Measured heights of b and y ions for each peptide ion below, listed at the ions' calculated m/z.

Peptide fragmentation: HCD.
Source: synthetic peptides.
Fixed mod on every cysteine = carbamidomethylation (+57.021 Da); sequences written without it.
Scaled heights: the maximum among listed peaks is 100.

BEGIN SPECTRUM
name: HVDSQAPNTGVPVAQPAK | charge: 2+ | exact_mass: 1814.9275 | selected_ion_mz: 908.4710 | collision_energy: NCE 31
# Product m/z|abundance|label
1579.807|23.0|y16
1501.739|32.0|b15
1464.781|12.0|y15
1373.681|12.0|b14
1302.644|11.0|b13
1249.690|20.0|y13
1203.575|4.0|b12
1178.653|80.0|y12
1106.522|78.0|b11
1081.600|5.0|y11
1007.454|16.0|b10
967.557|5.0|y10
950.433|7.0|b9
866.509|11.0|y9
849.385|4.0|b8
710.420|96.0|y7
638.289|75.0|b6
602.291|3.0|b12^2
567.252|26.0|b5
553.765|6.0|b11^2
514.298|16.0|y5
443.261|5.0|y4
439.194|8.0|b4
352.162|25.0|b3
315.203|100.0|y3
237.135|59.0|b2
218.150|12.0|y2
147.113|17.0|y1
END SPECTRUM

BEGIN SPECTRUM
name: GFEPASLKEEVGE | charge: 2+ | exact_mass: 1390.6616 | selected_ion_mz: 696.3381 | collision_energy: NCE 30
# Product m/z|abundance|label
1187.579|17.0|y11
1088.526|12.0|b10
1058.536|84.0|y10
961.484|15.0|y9
959.483|5.0|b9
890.447|28.0|y8
830.441|3.0|b8
803.415|11.0|y7
702.346|5.0|b7
690.330|22.0|y6
594.293|44.0|y11^2
562.235|4.0|y5
529.772|100.0|y10^2
480.245|4.0|b9^2
433.193|6.0|y4
334.140|17.0|b3
304.150|7.0|y3
205.097|73.0|b2
205.082|34.0|y2
148.060|74.0|y1
END SPECTRUM

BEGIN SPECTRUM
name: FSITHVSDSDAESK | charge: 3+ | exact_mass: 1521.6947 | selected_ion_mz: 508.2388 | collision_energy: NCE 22
# Product m/z|abundance|label
937.411|4.0|y9
838.342|12.0|y8
751.310|5.0|y7
688.320|100.0|y13^2
644.804|85.0|y12^2
636.284|6.0|y6
588.262|23.0|y11^2
586.298|4.0|b5
580.765|1.0|b11^2
549.251|2.0|y5
545.246|3.0|b10^2
537.739|10.0|y10^2
469.209|2.0|y9^2
444.217|2.0|b8^2
434.225|4.0|y4
386.703|2.0|b7^2
343.187|3.0|b6^2
293.653|3.0|b5^2
235.108|21.0|b2
234.145|8.0|y2
END SPECTRUM

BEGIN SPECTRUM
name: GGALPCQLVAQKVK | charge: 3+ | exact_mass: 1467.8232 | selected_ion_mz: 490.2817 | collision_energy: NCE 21
# Product m/z|abundance|label
677.897|6.0|y12^2
642.379|12.0|y11^2
585.837|100.0|y10^2
573.372|2.0|y5
537.310|1.0|y9^2
299.171|6.0|b4
186.087|8.0|b3
115.050|1.0|b2
END SPECTRUM

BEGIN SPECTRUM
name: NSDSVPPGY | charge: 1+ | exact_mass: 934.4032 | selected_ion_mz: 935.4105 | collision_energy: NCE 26
# Product m/z|abundance|label
503.210|1.0|b5
433.208|100.0|y4
404.141|1.0|b4
336.155|2.0|y3
END SPECTRUM

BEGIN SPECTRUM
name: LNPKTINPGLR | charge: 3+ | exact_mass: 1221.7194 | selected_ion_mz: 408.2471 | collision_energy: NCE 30
# Product m/z|abundance|label
898.547|14.0|y8
781.457|2.0|b7
770.452|100.0|y7
669.404|26.0|y6
556.320|29.0|y5
555.325|10.0|y10^2
554.330|12.0|b5
498.303|43.0|y9^2
449.777|24.0|y8^2
442.277|84.0|y4
345.224|17.0|y3
288.203|3.0|y2
228.134|34.0|b2
221.642|22.0|y4^2
175.119|13.0|y1
END SPECTRUM

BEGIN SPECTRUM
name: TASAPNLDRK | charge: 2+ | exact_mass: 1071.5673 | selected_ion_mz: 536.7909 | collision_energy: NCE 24
# Product m/z|abundance|label
900.490|48.0|y8
813.458|11.0|y7
770.368|9.0|b8
742.421|100.0|y6
645.368|3.0|y5
486.267|12.0|y9^2
450.749|73.0|y8^2
418.241|2.0|y3
407.233|17.0|y7^2
371.714|25.0|y6^2
331.161|10.0|b4
303.214|17.0|y2
260.124|15.0|b3
173.092|32.0|b2
147.113|2.0|y1
END SPECTRUM

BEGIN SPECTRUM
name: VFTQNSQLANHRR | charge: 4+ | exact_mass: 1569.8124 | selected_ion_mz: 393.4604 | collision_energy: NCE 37
# Product m/z|abundance|label
766.443|2.0|y6
662.845|3.0|y11^2
653.359|7.0|y5
612.321|9.0|y10^2
582.322|3.0|y4
548.292|25.0|y9^2
491.270|24.0|y8^2
476.250|3.0|b4
468.279|6.0|y3
447.754|24.0|y7^2
383.725|100.0|y6^2
348.192|11.0|b3
327.183|66.0|y5^2
291.665|14.0|y4^2
247.144|40.0|b2
234.643|8.0|y3^2
175.119|76.0|y1
END SPECTRUM

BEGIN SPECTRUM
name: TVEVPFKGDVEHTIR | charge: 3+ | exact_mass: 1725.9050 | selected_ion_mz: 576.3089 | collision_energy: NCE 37
# Product m/z|abundance|label
1298.685|9.0|y11
1201.632|13.0|y10
1054.564|36.0|y9
926.469|100.0|y8
869.448|14.0|y7
763.902|3.0|y13^2
754.421|23.0|y6
699.380|12.0|y12^2
655.352|16.0|y5
649.846|59.0|y11^2
601.320|32.0|y10^2
527.786|46.0|y9^2
526.310|21.0|y4
463.738|5.0|y8^2
389.251|12.0|y3
377.714|4.0|y6^2
330.166|30.0|b3
328.180|2.0|y5^2
288.203|5.0|y2
263.658|5.0|y4^2
201.123|94.0|b2
175.119|24.0|y1
END SPECTRUM

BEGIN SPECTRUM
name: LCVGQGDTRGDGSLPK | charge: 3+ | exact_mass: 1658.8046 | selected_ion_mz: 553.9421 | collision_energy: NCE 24
# Product m/z|abundance|label
773.868|21.0|y15^2
757.357|4.0|b15^2
730.319|3.0|b7
693.852|100.0|y14^2
644.318|54.0|y13^2
615.807|4.0|y12^2
551.778|6.0|y11^2
501.303|2.0|y5
465.754|16.0|y9^2
373.190|6.0|b3
274.122|34.0|b2
244.166|6.0|y2
END SPECTRUM

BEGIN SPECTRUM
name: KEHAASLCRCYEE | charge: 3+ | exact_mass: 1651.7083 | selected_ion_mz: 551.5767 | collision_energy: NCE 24
# Product m/z|abundance|label
1116.445|2.0|y8
916.329|10.0|y6
756.298|3.0|y5
753.335|100.0|b12^2
737.394|3.0|b7
688.814|46.0|b11^2
624.310|4.0|b6
607.282|12.0|b10^2
558.726|2.0|y8^2
537.278|4.0|b5
527.267|5.0|b9^2
515.210|2.0|y7^2
466.241|2.0|b4
458.668|2.0|y6^2
449.216|4.0|b8^2
395.204|3.0|b3
369.201|13.0|b7^2
312.659|6.0|b6^2
277.103|6.0|y2
269.143|8.0|b5^2
233.624|1.0|b4^2
148.060|41.0|y1
END SPECTRUM

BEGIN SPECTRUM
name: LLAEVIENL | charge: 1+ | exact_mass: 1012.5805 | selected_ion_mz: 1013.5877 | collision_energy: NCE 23
# Product m/z|abundance|label
900.504|2.0|y8
882.493|37.0|b8
787.420|9.0|y7
768.450|66.0|b7
716.383|7.0|y6
639.408|79.0|b6
587.340|12.0|y5
526.324|100.0|b5
488.271|14.0|y4
427.255|21.0|b4
375.187|4.0|y3
298.213|3.0|b3
246.145|5.0|y2
227.175|2.0|b2
END SPECTRUM

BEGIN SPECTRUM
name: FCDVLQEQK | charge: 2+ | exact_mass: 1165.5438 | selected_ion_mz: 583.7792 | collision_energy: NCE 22
# Product m/z|abundance|label
1020.445|7.0|b8
1019.483|14.0|y8
892.387|5.0|b7
859.452|100.0|y7
763.344|7.0|b6
744.425|18.0|y6
645.357|38.0|y5
635.286|8.0|b5
532.273|22.0|y4
522.202|18.0|b4
510.245|27.0|y8^2
423.133|22.0|b3
404.214|12.0|y3
308.106|53.0|b2
275.171|8.0|y2
147.113|9.0|y1
END SPECTRUM

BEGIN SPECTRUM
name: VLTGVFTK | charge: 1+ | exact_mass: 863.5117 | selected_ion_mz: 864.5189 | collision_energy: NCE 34
# Product m/z|abundance|label
765.451|14.0|y7
718.413|3.0|b7
652.366|53.0|y6
617.366|11.0|b6
551.319|32.0|y5
494.297|14.0|y4
470.297|30.0|b5
395.229|100.0|y3
371.229|49.0|b4
314.207|9.0|b3
248.160|38.0|y2
213.160|23.0|b2
147.113|18.0|y1
END SPECTRUM